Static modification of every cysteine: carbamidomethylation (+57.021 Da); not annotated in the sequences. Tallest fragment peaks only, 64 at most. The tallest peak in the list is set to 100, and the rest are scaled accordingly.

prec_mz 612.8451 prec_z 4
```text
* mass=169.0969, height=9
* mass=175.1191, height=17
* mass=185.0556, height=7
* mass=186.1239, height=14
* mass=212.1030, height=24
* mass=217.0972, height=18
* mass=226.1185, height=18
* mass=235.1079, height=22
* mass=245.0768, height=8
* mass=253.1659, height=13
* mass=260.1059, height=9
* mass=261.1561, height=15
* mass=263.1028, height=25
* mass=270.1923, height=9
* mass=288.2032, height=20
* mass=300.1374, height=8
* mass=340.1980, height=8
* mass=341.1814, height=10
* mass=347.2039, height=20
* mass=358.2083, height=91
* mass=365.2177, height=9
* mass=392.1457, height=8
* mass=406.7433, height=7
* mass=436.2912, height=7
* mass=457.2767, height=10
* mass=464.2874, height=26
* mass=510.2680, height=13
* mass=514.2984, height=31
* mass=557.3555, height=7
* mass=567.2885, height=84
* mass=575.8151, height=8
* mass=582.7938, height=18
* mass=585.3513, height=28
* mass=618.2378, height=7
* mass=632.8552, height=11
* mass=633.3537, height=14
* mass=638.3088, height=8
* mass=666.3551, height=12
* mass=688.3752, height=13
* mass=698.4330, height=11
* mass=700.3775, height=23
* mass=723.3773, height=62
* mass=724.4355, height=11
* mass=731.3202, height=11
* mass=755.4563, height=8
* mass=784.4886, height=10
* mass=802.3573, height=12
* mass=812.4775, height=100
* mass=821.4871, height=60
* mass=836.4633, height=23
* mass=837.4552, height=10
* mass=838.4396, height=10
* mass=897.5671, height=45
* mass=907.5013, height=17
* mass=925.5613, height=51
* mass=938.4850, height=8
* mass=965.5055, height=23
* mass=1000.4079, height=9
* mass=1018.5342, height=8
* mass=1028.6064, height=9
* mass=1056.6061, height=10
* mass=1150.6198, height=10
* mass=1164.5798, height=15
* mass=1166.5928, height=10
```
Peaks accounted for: y2 +NK = 261.1561, y3 +P = 358.2083, y4 +V = 457.2767, y7 +PGL = 724.4355, y8 +P = 821.4871, y13(2+) = 632.8552, b2 +LR = 270.1923, b5 +PAF = 585.3513, b6 +L = 698.4330, b7 +G = 755.4563, b8 +G = 812.4775, b8(2+) = 406.7433, b9 +I = 925.5613, b10 +M = 1056.6061, y3-18 = 340.1980, y3-17 = 341.1814, y14-17(2+) = 688.3752, b2-17 = 253.1659, b3-18(2+) = 175.1191, a5 = 557.3555, a9 = 897.5671, a10 = 1028.6064, int(PPGL) = 365.2177, int(PPGLV) = 464.2874, y13(2+) 13C = 633.3537
Candidates: {"LRPAFLGGIMQGSGNKPPGLVPNK": "99%"}
Modifications: none; Elemental formula: C110H182N32O29S; Calculated monoisotopic mass: 2447.3471 Da; Explained intensity: 47%; Bonds covered: 13 of 23; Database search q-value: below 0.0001; Protein: Glutathione S-transferase kappa (LOC127366841, A0A8C4DIA0); Residues: 38-61; Species: Dicentrarchus labrax; Neutral mass: 2447.351 Da; Order not shown by the fragments: L1-R2, P3-F5, G12-K16, P18-L20, N23-K24

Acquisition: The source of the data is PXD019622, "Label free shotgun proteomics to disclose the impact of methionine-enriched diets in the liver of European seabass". Species: Dicentrarchus labrax. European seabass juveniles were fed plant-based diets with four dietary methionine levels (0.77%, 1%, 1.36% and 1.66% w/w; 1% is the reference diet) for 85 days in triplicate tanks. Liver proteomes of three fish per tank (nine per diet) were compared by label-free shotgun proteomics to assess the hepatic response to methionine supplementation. Experimental condition: material: liver; time: 85 days of feeding. Proteins were digested with trypsin. The experiment used Q Exactive as its mass spectrometer.